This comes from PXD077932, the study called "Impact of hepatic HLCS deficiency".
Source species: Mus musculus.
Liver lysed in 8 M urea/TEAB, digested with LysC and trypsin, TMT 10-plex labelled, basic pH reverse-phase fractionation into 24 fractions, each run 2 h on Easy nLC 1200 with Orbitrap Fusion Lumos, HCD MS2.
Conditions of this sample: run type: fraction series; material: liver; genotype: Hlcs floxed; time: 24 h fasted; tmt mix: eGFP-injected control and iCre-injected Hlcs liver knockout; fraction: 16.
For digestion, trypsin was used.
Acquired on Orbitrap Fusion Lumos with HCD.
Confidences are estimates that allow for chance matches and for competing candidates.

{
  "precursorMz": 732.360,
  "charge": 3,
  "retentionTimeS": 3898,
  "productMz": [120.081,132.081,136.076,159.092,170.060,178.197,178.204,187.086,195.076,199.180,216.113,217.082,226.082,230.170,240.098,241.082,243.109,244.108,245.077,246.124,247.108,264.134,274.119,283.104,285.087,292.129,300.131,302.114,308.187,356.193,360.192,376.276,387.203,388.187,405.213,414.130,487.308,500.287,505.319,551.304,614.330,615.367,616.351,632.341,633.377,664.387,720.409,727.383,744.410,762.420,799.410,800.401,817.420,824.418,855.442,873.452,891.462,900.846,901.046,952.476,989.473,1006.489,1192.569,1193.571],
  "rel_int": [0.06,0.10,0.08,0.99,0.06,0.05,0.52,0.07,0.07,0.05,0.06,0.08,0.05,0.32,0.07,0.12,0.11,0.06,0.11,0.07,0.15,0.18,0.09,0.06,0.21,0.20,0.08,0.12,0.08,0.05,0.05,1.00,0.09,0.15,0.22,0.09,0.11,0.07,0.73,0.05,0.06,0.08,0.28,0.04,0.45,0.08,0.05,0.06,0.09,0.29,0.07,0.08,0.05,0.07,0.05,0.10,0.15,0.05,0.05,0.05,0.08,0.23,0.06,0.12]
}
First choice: QYLLNQGWWDEEQEK(+229.16)
Assignment confidence: 99%
Calculated mass: 2194.0534 Da; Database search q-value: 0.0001; Protein match: 2-oxoisovalerate dehydrogenase subunit alpha, mitochondrial (Bckdha, P50136); Neutral mass: 2194.058 Da
Annotated peaks:
136.08 imm. Y
159.09 imm. W
216.11 internal GW-CO
217.08 internal DE-CO
230.17 cleaved tag
243.11 internal NQ
244.11 internal GW
245.08 internal DE
264.13 a2
274.12 b2-H2O
292.13 b2
300.13 internal NQG
302.11 internal WD
308.19 y3-H2O²⁺
356.19 internal LNQ
376.28 y1
387.20 b3-H2O
388.19 b3-NH3
405.21 b3
487.31 y2-H2O
500.29 b4-H2O
505.32 y2
614.33 b5-H2O
615.37 y3-H2O
616.35 y3-NH3
632.34 b5
633.38 y3
744.41 y4-H2O
762.42 y4
799.41 b7-H2O
800.40 b7-NH3
817.42 b7
873.45 y5-H2O
891.46 y5
952.48 y13²⁺
1006.49 y6
1192.57 y7